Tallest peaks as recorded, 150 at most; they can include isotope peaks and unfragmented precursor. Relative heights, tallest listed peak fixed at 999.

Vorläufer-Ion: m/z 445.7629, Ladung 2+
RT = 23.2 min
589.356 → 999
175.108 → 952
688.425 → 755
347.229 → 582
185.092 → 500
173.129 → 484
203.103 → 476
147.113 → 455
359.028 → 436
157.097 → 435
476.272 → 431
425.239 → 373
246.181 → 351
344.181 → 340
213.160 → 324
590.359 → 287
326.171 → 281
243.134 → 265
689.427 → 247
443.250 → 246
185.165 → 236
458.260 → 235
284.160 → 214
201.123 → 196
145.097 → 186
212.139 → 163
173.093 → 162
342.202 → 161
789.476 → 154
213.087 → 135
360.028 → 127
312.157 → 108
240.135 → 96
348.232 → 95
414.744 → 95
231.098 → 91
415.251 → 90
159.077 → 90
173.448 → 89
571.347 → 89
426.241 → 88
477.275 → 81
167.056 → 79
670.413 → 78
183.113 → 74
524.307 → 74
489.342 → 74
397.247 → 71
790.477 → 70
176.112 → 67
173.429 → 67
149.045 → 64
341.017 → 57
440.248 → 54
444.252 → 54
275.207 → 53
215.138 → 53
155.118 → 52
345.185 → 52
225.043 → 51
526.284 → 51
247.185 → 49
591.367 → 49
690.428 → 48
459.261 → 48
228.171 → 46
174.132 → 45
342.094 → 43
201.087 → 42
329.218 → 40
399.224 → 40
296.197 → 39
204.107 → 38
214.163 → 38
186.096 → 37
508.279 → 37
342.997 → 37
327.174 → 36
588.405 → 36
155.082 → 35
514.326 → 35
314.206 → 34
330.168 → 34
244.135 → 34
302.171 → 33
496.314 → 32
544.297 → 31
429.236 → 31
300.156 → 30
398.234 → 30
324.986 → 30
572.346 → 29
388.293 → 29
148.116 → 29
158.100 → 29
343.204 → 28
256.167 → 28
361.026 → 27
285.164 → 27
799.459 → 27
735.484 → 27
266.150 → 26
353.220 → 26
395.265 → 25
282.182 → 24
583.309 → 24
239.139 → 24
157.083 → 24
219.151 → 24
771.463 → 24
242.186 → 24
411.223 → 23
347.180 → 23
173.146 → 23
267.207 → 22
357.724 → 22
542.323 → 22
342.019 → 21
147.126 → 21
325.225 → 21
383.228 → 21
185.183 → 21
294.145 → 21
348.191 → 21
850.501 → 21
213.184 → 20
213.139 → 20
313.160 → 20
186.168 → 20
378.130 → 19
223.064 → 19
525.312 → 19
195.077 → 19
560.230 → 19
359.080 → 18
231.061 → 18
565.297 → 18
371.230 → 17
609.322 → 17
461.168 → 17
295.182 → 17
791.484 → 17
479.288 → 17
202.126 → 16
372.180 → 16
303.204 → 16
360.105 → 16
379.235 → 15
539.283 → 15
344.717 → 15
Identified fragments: 147.113 (y1) | 246.181 (y2) | 347.229 (y3) | 476.272 (y4) | 589.356 (y5) | 295.182 (y5++) | 688.425 (y6) | 344.717 (y6++) | 789.476 (y7) | 203.103 (b2) | 302.171 (b3) | 415.251 (b4) | 544.297 (b5) | 228.171 (y2-H2O) | 329.218 (y3-H2O) | 458.260 (y4-H2O) | 571.347 (y5-H2O) | 670.413 (y6-H2O) | 771.463 (y7-H2O) | 185.092 (b2-H2O) | 284.160 (b3-H2O) | 397.247 (b4-H2O) | 526.284 (b5-H2O) | 175.108 (a2) | 173.129 (TV-CO internal) | 183.113 (TV-H2O internal) | 185.165 (VL-CO internal) | 201.123 (TV internal) | 213.087 (ET-H2O internal) | 213.160 (VL internal) | 215.138 (LE-CO internal) | 231.098 (ET internal) | 243.134 (LE internal) | 296.197 (TVL-H2O internal) | 312.157 (ETV-H2O internal) | 314.206 (TVL internal) | 326.171 (LET-H2O internal) | 330.168 (ETV internal) | 342.202 (VLE internal) | 344.181 (LET internal) | 443.250 (TVLE internal) | 148.116 (y1 isotope) | 176.112 (a2 isotope) | 186.096 (b2-H2O isotope) | 186.168 (VL-CO internal isotope) | 202.126 (TV internal isotope) | 204.107 (b2 isotope) | 214.163 (VL internal isotope) | 244.135 (LE internal isotope) | 247.185 (y2 isotope) | 285.164 (b3-H2O isotope) | 313.160 (ETV-H2O internal isotope) | 327.174 (LET-H2O internal isotope) | 343.204 (VLE internal isotope) | 345.185 (LET internal isotope) | 348.232 (y3 isotope) | 444.252 (TVLE internal isotope) | 459.261 (y4-H2O isotope) | 477.275 (y4 isotope) | 572.346 (y5-H2O isotope) | 590.359 (y5 isotope) | 591.367 (y5 2nd isotope) | 689.427 (y6 isotope) | 690.428 (y6 2nd isotope) | 790.477 (y7 isotope) | 791.484 (y7 2nd isotope)
Sequence: TTVLETVK - 99%
Mods: none; Formula: C39H71N9O14; Calculated monoisotopic mass: 889.5120 Da; Bond coverage: 7 of 7
Probable co-eluting peptide: TAAENDFVTLKK [z=3] - 173.093 (b2) | 275.207 (y2) | 388.293 (y3) | 489.342 (y4) | 588.405 (y5) | 850.501 (y7)

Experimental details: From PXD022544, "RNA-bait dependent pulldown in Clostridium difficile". Species of origin: Clostridioides difficile 630. The sample: strain: 630; material: cell lysate; extract: RNA-bait pull-down eluate (streptavidin beads). Enzyme used for proteolysis: trypsin. Instrument: Orbitrap Fusion (fragmentation by HCD).